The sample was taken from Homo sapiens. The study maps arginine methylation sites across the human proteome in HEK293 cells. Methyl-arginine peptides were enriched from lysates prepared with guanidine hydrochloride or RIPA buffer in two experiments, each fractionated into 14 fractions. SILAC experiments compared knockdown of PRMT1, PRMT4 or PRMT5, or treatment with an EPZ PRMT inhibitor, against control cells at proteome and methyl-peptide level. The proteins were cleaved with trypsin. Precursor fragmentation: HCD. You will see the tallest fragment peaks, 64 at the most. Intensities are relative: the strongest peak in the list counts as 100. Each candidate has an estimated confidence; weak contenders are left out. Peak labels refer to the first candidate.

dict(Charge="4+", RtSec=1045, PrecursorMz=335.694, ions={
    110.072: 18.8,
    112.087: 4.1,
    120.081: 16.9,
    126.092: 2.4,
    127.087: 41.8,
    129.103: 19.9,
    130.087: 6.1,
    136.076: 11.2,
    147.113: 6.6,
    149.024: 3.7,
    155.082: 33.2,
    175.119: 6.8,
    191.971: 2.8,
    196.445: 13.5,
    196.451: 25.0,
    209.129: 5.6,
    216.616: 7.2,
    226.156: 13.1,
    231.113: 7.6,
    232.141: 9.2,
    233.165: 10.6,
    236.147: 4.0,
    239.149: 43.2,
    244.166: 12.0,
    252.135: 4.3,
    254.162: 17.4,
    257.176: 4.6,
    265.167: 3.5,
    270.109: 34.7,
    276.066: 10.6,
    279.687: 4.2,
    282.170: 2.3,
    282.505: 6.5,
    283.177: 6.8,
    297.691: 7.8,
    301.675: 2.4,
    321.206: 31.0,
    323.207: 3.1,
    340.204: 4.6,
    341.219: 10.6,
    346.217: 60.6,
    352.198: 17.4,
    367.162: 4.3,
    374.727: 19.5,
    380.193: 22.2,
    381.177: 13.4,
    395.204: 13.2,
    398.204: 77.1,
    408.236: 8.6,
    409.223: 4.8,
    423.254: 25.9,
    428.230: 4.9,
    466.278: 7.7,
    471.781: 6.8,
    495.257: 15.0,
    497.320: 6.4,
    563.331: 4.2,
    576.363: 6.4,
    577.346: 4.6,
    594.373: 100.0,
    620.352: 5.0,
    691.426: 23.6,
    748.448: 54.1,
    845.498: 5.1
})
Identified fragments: {"112.087": "immonium R-NH3", "127.087": "int(PG-CO)", "129.103": "y1-H2O", "130.087": "y1-NH3", "147.113": "y1", "155.082": "int(PG)", "209.129": "b2-NH3", "226.156": "b2", "244.166": "y2", "252.135": "int(PPG)", "254.162": "int(PR)", "265.167": "b3-H2O", "270.109": "int(PGD)", "282.505": "y8^3", "283.177": "b3", "297.691": "y5^2", "323.207": "y3-H2O", "341.219": "y3", "346.217": "y6^2", "367.162": "int(PGDP)", "374.727": "y7^2", "380.193": "b4-H2O", "381.177": "b4-NH3", "398.204": "b4", "408.236": "int(GPPR)", "423.254": "y8^2", "471.781": "y9^2", "495.257": "b5", "497.320": "y4", "577.346": "y5-NH3", "594.373": "y5", "691.426": "y6", "748.448": "y7", "845.498": "y8"}
Putative peptide: KPGDPPGPPRPPK, secure, 99%
Modified residues: none | Monoisotopic mass: 1338.7408 Da | Bonds covered: 11 of 12 | From protein: Splicing factor, arginine/serine-rich 19 (SCAF1, Q9H7N4) | Location: 1283-1295 | Organism: Homo sapiens | Neutral mass: 1338.747 Da